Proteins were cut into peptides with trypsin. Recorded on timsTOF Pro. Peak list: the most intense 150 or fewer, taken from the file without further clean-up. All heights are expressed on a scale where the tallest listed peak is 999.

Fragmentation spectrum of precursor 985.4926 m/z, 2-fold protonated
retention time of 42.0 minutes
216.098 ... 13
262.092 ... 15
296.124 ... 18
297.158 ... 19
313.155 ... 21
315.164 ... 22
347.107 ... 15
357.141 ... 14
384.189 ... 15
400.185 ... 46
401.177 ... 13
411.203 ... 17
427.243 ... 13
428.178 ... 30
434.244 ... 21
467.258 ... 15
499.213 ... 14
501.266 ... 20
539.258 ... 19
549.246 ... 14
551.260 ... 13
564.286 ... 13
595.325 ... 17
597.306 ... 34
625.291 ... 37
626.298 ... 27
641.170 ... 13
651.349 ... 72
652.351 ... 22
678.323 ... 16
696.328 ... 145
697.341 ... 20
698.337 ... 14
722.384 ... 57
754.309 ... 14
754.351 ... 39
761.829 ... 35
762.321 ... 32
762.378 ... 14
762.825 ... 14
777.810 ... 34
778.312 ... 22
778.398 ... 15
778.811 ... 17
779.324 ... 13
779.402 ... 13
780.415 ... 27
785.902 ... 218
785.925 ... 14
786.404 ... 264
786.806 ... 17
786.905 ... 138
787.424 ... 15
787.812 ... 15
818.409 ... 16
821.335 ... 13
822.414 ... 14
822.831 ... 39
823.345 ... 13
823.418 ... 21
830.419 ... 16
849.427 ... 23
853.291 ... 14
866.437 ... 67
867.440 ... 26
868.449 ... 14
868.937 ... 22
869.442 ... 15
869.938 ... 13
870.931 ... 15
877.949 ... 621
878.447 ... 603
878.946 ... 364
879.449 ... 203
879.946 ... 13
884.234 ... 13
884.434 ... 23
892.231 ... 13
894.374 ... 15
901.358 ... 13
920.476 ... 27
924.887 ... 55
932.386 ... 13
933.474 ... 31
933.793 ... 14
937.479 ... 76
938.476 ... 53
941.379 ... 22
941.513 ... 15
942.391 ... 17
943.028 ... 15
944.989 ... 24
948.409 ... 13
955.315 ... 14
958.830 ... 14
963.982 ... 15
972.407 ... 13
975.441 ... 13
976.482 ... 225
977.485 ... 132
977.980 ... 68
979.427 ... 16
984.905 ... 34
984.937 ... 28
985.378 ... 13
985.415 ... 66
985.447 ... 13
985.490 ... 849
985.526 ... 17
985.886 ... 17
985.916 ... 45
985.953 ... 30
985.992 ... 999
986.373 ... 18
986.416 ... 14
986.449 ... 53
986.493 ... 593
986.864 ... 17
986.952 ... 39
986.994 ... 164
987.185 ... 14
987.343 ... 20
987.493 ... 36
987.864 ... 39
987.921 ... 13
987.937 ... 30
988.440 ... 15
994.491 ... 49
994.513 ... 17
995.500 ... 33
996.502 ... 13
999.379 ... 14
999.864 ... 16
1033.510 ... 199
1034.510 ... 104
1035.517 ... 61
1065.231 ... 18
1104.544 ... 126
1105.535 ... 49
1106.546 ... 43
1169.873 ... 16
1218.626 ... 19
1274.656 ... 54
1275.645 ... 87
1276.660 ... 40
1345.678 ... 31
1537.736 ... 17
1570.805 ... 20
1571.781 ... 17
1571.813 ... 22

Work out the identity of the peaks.
434.244: y4, 597.306: y5 +Y, 822.414: y8 +PAG, 976.482: y10 +PG, 1033.510: y11 +G, 1104.544: y12 +A, 1274.656: y14 +GL, 1345.678: y15 +A, 1570.805: y17 +PQ, 785.902: y17^2, 877.949: y19^2 +PS, 216.098: b2 +SQ, 313.155: b3 +P, 400.185: b4 +S, 625.291: b6 +PQ, 696.328: b7 +A, 866.437: b9 +GL, 937.479: b10 +A, 994.491: b11 +G, 868.937: y19-H2O^2, 933.474: y20-NH3^2, 296.124: b3-NH3, 678.323: b7-H2O, 849.427: b9-NH3, 985.490: precursor^2, 297.158: PQA internal, 384.189: SPQA internal, 626.298: b6 isotope, 786.404: y17^2 isotope, 786.905: y17^2 2nd isotope, 867.440: b9 isotope, 868.449: b9 2nd isotope, 869.442: y19-H2O^2 isotope, 869.938: y19-H2O^2 2nd isotope, 878.447: y19^2 isotope, 878.946: y19^2 2nd isotope, 879.449: y19^2 3rd isotope, 938.476: b10 isotope, 977.485: y10 isotope, 995.500: b11 isotope, 996.502: b11 2nd isotope, 1034.510: y11 isotope, 1035.517: y11 2nd isotope, 1571.813: y17 isotope

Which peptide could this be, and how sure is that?
SQPSPQAGLAGPGPAGYSTAR
ID confidence: confident, 99%
Competing matches: none

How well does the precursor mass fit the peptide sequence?
The calculated value is m/z 985.4900, and the resulting error is +2.7 ppm.

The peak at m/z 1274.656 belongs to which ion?
The ion observed at m/z 1274.656 is y14. It represents the last 14 residues (GLAGPGPAGYSTAR), charge 1+.

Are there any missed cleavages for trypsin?
Count: 0.